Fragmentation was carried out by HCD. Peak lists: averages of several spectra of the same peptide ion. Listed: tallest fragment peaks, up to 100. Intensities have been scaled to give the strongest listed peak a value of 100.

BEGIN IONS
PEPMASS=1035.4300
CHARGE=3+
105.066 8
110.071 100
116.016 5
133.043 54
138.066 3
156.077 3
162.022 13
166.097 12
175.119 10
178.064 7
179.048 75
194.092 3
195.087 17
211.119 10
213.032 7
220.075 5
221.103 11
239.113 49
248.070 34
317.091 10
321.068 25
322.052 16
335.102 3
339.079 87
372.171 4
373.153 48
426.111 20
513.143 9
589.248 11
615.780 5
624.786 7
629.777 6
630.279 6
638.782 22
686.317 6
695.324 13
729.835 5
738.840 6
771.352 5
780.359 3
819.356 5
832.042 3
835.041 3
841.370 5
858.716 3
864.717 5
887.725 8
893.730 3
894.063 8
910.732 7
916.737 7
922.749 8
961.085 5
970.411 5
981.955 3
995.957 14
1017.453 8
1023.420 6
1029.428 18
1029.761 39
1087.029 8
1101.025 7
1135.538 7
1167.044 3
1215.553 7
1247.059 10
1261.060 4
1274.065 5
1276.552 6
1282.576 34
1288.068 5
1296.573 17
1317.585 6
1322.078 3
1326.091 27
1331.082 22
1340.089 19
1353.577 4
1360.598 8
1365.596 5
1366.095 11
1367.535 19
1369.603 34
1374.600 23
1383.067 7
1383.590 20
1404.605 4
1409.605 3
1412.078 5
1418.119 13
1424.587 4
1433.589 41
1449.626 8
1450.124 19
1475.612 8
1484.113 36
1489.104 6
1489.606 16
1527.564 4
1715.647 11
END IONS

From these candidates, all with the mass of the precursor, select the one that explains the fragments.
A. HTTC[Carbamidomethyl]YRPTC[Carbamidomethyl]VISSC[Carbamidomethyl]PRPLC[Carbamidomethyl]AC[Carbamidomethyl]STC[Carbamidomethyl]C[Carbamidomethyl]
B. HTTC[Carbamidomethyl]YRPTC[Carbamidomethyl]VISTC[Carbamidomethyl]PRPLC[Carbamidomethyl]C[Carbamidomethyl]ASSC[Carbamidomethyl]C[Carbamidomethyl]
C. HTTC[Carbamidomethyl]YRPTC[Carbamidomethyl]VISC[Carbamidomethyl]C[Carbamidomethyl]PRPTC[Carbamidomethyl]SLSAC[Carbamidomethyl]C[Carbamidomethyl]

Option B. Totals of matched b and y ions: 15 for A, 23 for B and 15 for C.

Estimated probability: 0.99
Annotation: [(110.07, "imm H"), (339.08, "y2"), (179.05, "y1"), (133.04, "imm C(cam)"), (239.11, "b2"), (1433.59, "y23^2"), (1029.76, "p-NH3^3"), (1484.11, "y24^2"), (248.07, "int SC[Carbamidomethyl]"), (321.07, "y2-H2O"), (1374.60, "b23-H2O^2"), (638.78, "b10^2"), (1331.08, "b22-H2O^2"), (1383.59, "y22^2+i"), (426.11, "y3"), (1367.54, "y11"), (1340.09, "b22^2"), (1029.43, "p-H2O^3"), (1296.57, "b21^2"), (995.96, "b16^2"), (695.32, "b11^2"), (1715.65, "y14"), (589.25, "b9^2"), (221.10, "b2-H2O"), (211.12, "a2"), (317.09, "int SSC[Carbamidomethyl]-H2O"), (513.14, "y4"), (1017.45, "b8"), (1475.61, "y24-NH3^2"), (1383.07, "y22^2"), (1101.03, "b18^2"), (686.32, "b11-H2O^2"), (738.84, "b12^2"), (630.28, "b10-H2O^2+i"), (629.78, "b10-H2O^2"), (1276.55, "b10"), (1288.07, "b21-NH3^2"), (220.08, "int SC[Carbamidomethyl]-CO"), (819.36, "b6"), (729.84, "b12-H2O^2"), (1527.56, "y12"), (1261.06, "b20^2"), (1424.59, "y23-H2O^2"), (780.36, "b13-H2O^2"), (335.10, "int SSC[Carbamidomethyl]")]